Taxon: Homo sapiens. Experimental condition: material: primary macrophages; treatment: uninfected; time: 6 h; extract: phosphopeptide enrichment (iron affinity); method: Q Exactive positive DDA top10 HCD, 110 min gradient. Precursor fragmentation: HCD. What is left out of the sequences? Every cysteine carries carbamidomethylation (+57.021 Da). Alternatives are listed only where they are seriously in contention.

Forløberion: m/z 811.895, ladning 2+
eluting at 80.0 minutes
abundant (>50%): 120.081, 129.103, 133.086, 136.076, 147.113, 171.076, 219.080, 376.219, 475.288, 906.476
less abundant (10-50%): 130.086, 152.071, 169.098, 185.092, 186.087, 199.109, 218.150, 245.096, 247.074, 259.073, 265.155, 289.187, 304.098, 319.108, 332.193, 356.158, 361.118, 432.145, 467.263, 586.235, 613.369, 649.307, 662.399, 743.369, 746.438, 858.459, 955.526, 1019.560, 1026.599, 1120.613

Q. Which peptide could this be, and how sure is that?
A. DMGGAATICSAIVSAAK (99%)

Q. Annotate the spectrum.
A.
ion	m/z
y1-H2O	129.10
y1-NH3	130.09
y1	147.11
internal GGA	186.09
y2	218.15
a2	219.08
b2	247.07
y3	289.19
b3	304.10
internal CSA	319.11
b4	361.12
y4	376.22
y5	475.29
b7-H2O	586.24
y8	746.44
y9	906.48
y10	1019.56
y11	1120.61

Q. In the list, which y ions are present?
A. y1, y2, y3, y4, y5, y8, y9, y10 and y11.

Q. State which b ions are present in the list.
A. b2, b3 and b4.

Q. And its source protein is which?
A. Cytosol aminopeptidase (LAP3, P28838), residues 305 to 321.

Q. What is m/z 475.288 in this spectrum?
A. The signal at m/z 475.288 is annotated y5: the last 5 residues (VSAAK), charge 1+.